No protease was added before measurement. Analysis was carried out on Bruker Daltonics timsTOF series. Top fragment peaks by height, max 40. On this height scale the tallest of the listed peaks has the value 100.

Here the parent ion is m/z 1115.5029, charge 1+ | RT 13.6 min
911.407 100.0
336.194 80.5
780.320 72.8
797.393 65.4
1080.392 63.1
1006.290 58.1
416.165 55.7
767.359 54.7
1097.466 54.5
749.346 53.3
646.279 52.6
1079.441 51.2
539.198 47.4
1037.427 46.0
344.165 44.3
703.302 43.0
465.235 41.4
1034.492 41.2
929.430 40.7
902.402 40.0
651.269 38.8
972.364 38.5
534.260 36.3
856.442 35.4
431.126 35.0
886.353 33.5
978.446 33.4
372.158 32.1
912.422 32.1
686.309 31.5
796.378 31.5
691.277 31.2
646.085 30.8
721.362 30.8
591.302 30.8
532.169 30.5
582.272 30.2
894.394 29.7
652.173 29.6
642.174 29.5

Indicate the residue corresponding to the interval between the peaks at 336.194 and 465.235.
The spacing of 129.041 matches glutamate (E), whose residue mass is 129.043.

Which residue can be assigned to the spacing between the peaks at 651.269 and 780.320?
gap=129.051; residue=glutamate (E); residue mass=129.043

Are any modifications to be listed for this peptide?
No, there is none to report.

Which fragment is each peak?
b3 336.194, b4 465.235, b5-H2O 534.260, y6 651.269, b7-H2O 749.346, b7 767.359, y7 780.320, b9-NH3 894.394, b9 911.407, b9 13C 912.422, y9 978.446, precursor-H2O 1097.466

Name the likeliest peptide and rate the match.
HVVESQSGSW, 99%

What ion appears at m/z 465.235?
At m/z 465.235 the ion is b4, which denotes the first 4 residues (HVVE), charge 1+.

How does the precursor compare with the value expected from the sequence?
-7.8 ppm, based on a calculated m/z of 1115.5116.

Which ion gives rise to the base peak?
m/z 911.407 is assigned as b9, that is, the first 9 residues (HVVESQSGS), charge 1+.

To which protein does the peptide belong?
Vitelline membrane outer layer protein 1 homolog (VMO1, Q7Z5L0), residues 96 to 105.